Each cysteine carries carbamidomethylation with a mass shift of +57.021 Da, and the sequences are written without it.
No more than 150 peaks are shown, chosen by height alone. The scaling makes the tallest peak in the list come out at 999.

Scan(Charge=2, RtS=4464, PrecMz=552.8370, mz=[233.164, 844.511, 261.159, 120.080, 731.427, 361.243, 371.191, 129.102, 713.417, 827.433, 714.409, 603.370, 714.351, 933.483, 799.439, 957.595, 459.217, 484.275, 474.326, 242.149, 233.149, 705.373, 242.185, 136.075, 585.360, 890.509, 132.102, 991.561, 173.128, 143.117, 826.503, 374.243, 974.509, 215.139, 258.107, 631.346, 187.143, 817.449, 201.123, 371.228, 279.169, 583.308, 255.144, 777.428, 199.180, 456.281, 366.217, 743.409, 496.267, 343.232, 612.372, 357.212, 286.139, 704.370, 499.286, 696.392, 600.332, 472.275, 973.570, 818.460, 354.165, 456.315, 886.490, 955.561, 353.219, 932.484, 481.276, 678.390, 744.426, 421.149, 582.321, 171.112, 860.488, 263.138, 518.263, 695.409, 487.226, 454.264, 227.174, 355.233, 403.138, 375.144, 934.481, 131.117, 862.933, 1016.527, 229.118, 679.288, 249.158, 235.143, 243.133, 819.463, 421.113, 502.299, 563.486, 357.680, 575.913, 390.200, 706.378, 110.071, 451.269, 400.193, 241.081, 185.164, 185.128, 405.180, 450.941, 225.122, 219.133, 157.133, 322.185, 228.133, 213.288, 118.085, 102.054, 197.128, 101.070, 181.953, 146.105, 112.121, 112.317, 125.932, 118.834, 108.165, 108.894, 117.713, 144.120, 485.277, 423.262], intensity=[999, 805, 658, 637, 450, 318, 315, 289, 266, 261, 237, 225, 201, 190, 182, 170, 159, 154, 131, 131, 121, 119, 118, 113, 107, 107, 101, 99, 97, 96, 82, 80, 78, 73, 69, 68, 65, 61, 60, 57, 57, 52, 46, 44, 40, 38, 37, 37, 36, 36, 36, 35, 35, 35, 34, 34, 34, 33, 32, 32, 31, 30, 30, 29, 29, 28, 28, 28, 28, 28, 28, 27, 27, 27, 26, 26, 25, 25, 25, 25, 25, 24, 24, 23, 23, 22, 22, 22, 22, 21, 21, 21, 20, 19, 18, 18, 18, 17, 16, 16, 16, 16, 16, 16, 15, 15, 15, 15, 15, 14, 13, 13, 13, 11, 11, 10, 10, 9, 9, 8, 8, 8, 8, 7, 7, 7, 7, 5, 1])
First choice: FLIQEIKTL (confident)
Modified residues: none
Precursor error: +0.4 ppm
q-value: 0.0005
Protein: E3 ubiquitin-protein ligase UBR4 (UBR4, Q5T4S7)
Neutral mass: 1103.659 Da
Interpreted peaks: Q immonium (101.070) | E immonium (102.054) | F immonium (120.080) | y1 (132.102) | int. LI-CO (199.180) | y2-H2O (215.139) | int. EI-H2O (225.122) | int. LI (227.174) | y2 (233.149) | a2 (233.164) | int. IQ (242.149) | int. IK (242.185) | int. EI (243.133) | int. QE (258.107) | b2 (261.159) | y3-H2O (343.232) | int. EIK-H2O (353.219) | int. LIQ (355.233) | y6-H2O++ (357.212) | y3 (361.243) | y6++ (366.217) | int. IQE (371.191) | int. EIK (371.228) | b3 (374.243) | y4-H2O (456.315) | int. EIKT (472.275) | y4 (474.326) | int. LIQE (484.275) | int. LIQE 13C (485.277) | int. QEIK (499.286) | b4 (502.299) | y5-H2O (585.360) | y5 (603.370) | b5 (631.346) | y6-H2O (713.417) | y6 (731.427) | b6 (744.426) | y7-H2O (826.503) | y7 (844.511) | b8-H2O (955.561) | y8 (957.595) | b8 (973.570)

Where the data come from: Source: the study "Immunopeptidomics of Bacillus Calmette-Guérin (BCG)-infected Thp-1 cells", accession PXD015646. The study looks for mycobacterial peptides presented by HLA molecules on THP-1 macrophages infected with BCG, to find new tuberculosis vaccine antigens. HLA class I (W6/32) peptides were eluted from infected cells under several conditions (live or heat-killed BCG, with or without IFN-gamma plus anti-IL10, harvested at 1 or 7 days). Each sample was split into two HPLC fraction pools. Conditions of this sample: organism: Homo sapiens infected with Mycobacterium bovis BCG; strain: THP-1; material: macrophage-like cells (PMA-differentiated); treatment: infection with BCG-GFP; extract: HLA class I-bound peptides (W6/32 immunoprecipitation); fraction: pooled odd HPLC fractions. No digest: the peptides were measured without adding a protease. Instrument | Orbitrap Fusion Lumos.